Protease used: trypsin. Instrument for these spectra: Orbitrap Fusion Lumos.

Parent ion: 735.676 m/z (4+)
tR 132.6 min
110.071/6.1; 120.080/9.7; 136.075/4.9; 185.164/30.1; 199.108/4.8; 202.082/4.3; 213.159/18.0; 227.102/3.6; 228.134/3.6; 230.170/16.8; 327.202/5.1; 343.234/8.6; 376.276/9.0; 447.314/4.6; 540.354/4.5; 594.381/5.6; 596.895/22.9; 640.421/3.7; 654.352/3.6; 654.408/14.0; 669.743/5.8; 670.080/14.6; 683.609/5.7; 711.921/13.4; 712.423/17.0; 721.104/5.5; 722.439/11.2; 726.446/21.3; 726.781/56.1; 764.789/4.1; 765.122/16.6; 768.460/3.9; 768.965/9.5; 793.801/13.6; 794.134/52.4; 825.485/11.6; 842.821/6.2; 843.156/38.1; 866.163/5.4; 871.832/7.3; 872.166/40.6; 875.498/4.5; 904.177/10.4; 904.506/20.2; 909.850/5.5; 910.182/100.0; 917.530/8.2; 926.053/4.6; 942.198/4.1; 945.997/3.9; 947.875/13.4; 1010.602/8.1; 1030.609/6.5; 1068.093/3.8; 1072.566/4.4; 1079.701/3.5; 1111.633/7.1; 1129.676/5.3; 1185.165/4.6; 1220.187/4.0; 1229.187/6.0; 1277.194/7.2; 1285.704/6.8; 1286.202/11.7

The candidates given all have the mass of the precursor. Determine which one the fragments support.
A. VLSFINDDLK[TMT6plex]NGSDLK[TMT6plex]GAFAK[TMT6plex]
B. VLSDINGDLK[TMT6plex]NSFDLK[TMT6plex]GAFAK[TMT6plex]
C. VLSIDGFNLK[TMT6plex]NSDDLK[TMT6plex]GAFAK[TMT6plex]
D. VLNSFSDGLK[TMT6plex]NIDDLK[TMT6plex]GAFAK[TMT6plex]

D = VLNSFSDGLK[TMT6plex]NIDDLK[TMT6plex]GAFAK[TMT6plex].

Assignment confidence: very high
Interpreted peaks:
  120.080 immonium F
  185.164 a2
  213.159 b2
  230.170 cleaved tag
  327.202 b3
  376.276 y1
  447.314 y2
  540.354 y6++
  594.381 y3
  596.895 y7++
  654.408 y8++
  669.743 y12+++
  711.921 y9++
  712.423 y9++ isotope
  722.439 y5
  726.446 y14+++
  764.789 y15+++
  768.460 y10++
  793.801 y16+++
  825.485 y11++
  842.821 y17+++
  871.832 y18+++
  909.850 y19+++
  1079.701 y6